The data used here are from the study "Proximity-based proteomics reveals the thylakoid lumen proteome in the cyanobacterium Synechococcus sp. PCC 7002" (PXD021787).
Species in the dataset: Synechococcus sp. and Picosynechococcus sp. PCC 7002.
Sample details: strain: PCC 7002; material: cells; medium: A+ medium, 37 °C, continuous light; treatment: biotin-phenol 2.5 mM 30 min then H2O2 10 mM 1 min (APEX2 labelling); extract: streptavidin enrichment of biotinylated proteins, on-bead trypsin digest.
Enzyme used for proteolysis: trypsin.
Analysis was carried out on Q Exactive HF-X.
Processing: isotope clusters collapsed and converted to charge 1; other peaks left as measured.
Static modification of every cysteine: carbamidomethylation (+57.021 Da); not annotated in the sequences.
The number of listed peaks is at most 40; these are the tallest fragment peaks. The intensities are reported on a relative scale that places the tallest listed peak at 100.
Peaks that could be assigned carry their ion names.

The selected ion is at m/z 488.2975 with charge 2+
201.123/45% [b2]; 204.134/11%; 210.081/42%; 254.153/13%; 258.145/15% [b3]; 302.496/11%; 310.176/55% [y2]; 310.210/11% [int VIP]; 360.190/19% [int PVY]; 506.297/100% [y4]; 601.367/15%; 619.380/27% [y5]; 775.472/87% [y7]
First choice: SLGVIPVYK
Estimated confidence: 99%
Mods: none
Error: +0.4 ppm
Explained intensity: 80%
Bonds covered: 5 of 8
Observed mass: 974.580 Da
Cleavage: one end was not made by the enzyme